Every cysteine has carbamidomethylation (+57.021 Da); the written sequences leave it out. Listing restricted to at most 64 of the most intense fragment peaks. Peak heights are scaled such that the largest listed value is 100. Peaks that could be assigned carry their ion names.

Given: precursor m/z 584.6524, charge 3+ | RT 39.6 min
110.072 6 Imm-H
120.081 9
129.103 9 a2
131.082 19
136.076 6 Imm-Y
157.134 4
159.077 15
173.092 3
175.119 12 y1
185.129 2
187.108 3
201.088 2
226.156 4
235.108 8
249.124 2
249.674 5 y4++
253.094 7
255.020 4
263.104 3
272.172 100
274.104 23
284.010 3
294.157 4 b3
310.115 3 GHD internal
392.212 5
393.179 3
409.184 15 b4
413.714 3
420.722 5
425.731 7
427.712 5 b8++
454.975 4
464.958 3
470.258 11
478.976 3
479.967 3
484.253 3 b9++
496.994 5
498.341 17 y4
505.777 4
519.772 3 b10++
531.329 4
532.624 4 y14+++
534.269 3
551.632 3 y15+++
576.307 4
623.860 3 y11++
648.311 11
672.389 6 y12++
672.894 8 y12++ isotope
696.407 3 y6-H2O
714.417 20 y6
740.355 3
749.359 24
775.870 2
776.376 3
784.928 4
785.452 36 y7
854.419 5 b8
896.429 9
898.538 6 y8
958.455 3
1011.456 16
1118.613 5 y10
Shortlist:
  VGHDPKGYIAESPILR 0.99
Mods: none | Formula: C79H126N22O23 | Monoisotopic mass: 1750.9366 Da | Bonds covered: 11 of 15 | Protein match: Nicotinamide/nicotinic acid mononucleotide adenylyltransferase 3 (NMNAT3, Q96T66) | Protein positions: 168-183 | Organism: Homo sapiens | Neutral mass: 1750.935 Da

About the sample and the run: The material is from Homo sapiens. Digest: trypsin. Tandem mass spectra were obtained by HCD.